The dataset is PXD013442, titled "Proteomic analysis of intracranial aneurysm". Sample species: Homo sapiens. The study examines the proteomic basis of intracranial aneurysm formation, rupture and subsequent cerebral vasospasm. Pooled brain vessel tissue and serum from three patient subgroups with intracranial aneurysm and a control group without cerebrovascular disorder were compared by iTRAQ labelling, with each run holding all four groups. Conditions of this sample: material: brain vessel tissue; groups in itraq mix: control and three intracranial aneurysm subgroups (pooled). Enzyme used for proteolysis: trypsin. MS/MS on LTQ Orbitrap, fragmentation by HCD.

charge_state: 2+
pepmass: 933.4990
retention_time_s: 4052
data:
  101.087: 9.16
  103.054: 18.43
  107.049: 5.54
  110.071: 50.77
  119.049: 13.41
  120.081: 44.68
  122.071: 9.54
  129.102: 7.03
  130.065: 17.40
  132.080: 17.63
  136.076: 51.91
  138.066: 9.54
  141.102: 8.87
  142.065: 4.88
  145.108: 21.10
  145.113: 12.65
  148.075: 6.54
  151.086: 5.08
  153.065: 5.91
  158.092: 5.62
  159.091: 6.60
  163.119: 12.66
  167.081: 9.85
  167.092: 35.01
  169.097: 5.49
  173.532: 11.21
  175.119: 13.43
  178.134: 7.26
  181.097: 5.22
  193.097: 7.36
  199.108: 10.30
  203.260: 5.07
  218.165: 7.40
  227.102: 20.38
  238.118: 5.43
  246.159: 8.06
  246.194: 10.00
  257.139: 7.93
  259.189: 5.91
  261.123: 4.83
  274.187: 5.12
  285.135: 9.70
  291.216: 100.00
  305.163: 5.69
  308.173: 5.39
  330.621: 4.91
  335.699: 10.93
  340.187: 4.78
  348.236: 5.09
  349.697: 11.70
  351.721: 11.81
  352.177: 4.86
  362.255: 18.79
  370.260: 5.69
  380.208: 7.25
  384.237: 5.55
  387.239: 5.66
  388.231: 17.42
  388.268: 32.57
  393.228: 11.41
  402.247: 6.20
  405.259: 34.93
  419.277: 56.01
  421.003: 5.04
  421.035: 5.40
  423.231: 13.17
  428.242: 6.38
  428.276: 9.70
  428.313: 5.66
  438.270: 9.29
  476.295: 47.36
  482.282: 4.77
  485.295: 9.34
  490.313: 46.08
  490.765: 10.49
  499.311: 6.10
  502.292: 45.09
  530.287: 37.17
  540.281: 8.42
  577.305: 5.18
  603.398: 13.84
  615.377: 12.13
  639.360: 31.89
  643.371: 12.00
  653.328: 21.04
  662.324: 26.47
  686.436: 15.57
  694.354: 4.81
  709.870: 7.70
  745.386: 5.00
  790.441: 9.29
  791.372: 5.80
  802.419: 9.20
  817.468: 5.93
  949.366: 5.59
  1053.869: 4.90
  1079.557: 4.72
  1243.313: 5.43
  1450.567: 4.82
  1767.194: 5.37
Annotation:
110.07 → imm H
120.08 → imm F
136.08 → imm Y
218.17 → a1
246.16 → b1
274.19 → y1-NH3
291.22 → y1
362.26 → y2
393.23 → b2
402.25 → y3-NH3
419.28 → y3
490.31 → y4
502.29 → a3
530.29 → b3
603.40 → y5
615.38 → a4
643.37 → b4
686.44 → y6-CH4SO
790.44 → b5
802.42 → y12-NH3²⁺
Best hit: (itraq4)-TFHIFYYM(ox)IAGAK(itraq4) (near certain)
Mods: an iTRAQ 4-plex tag on the N-terminus, oxidation on M8 and an iTRAQ 4-plex tag on K13 | Elemental formula: C85[13C]6H132N18[15N]2O20S | Explained intensity: 40% | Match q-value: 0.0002 | Source protein: Myosin-11 (MYH11, P35749) | Protein positions: 280-292 | Species: Homo sapiens | Neutral mass: 1864.983 Da | Residues whose order the peaks leave open: Y6-M8